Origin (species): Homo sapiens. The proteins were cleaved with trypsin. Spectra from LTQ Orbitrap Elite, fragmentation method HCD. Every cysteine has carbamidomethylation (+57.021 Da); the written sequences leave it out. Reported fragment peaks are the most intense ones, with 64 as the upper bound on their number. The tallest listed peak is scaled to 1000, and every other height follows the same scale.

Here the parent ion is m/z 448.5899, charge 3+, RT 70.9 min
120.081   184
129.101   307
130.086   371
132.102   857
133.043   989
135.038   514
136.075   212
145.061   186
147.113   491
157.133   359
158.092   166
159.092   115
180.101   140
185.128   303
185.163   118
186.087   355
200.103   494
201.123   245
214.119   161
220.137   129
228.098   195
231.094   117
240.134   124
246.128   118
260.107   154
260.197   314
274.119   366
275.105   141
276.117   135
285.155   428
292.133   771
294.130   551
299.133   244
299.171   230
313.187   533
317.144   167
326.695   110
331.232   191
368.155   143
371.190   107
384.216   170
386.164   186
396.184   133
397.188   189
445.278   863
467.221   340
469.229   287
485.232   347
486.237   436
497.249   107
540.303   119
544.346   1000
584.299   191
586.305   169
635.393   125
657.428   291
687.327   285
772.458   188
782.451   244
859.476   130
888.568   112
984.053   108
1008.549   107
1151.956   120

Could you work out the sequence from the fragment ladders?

For the precursor at m/z 448.5899 in charge state 3+, the neutral mass is 1342.748 Da.

The y-ion series, read from the C-terminus, with a start of 19.018 (water plus a proton):
y1 147.113: +128.095 = K
y2 260.197: +113.084 = L/I
y3 331.232: +71.035 = A
y4 445.278: +114.046 = N
y5 544.346: +99.068 = V
y6 657.428: +113.082 = L/I
y7 772.458: +115.030 = D
y8 859.476: +87.018 = S
Step from the last y ion to MH+: 484.28 = a gap, left open

b series, N-terminal end first, starting from the mass of a proton (1.007):
b2 185.128: +184.121 = a mass that would fit A + L/I
b3 313.187: +128.059 = Q
b ion 687.327: +374.140 = a gap, left open

Joining the ladders at b 313.187 and y 859.476: 172.10 = a mass that would fit A + T

What the steps support is {184.121}Q{172.10}SDLVNALK; they leave the rest open. Any L could be I.

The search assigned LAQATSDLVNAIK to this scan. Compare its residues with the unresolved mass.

LA accounts for the 184.121 gap (calc. 184.121).
AT accounts for the 172.10 gap (calc. 172.085).
Peptide mass: 1342.746 Da (calculated).

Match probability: 0.99
Fragment annotation: y1-H2O (129.10); y1-NH3 (130.09); y1 (147.11); a2 (157.13); b2 (185.13); y2 (260.20); VNA internal (285.16); NAI internal (299.17); b3 (313.19); y3 (331.23); y4 (445.28); y5 (544.35); y6 (657.43); b7 (687.33); y7 (772.46); y8 (859.48)